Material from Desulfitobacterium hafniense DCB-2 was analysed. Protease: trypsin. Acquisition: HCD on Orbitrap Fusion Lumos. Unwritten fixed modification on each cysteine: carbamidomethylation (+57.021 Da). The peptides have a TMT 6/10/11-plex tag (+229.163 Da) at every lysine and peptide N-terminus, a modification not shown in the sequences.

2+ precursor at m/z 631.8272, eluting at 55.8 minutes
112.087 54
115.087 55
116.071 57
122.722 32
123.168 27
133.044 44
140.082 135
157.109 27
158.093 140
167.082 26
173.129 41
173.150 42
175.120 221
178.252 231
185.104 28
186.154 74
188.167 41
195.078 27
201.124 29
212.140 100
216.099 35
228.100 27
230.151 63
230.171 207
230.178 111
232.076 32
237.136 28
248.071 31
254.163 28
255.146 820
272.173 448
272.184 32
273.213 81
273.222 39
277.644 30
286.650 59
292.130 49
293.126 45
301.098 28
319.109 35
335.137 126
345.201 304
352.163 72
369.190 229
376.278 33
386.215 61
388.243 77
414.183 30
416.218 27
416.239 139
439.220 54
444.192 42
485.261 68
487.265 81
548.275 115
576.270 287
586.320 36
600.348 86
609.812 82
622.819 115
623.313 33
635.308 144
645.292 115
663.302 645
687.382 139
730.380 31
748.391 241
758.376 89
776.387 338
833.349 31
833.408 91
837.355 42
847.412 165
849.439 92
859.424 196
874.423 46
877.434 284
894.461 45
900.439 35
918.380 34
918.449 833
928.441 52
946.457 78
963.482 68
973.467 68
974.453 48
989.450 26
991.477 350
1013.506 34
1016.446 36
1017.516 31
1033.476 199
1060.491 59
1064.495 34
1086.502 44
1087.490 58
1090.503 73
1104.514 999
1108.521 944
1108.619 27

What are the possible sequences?
DACSLTNPR, probability 99%

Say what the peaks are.
112.087: immonium R-NH3
133.044: immonium C(cam)
157.109: y_1-H2O+
158.093: y_1-NH3+
173.129: int SL-CO
175.120: y_1+
201.124: int SL
216.099: int TN
230.171: intact tag
232.076: int AC
248.071: int CS
254.163: y_2-H2O+
255.146: y_2-NH3+
272.173: y_2+
301.098: int ACS-H2O
319.109: int ACS
345.201: b_1+
369.190: y_3-NH3+
386.215: y_3+
388.243: a_2+
416.218: int SLTN
416.239: b_2+
487.265: y_4+
548.275: a_3+
576.270: b_3+
600.348: y_5+
622.819: parent-H2O++
623.313: parent-NH3++
635.308: a_4+
645.292: b_4-H2O+
663.302: b_4+
687.382: y_6+
748.391: a_5+
758.376: b_5-H2O+
776.387: b_5+
847.412: y_7+
849.439: a_6+
859.424: b_6-H2O+
877.434: b_6+
900.439: y_8-H2O+
918.449: y_8+
963.482: a_7+
973.467: b_7-H2O+
974.453: b_7-NH3+
991.477: b_7+

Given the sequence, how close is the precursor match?
Calculation gives m/z 631.8217, hence an error of +8.8 ppm.

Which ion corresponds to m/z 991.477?
m/z 991.477 is b_7+: the first 7 residues (DACSLTN), charge 1+.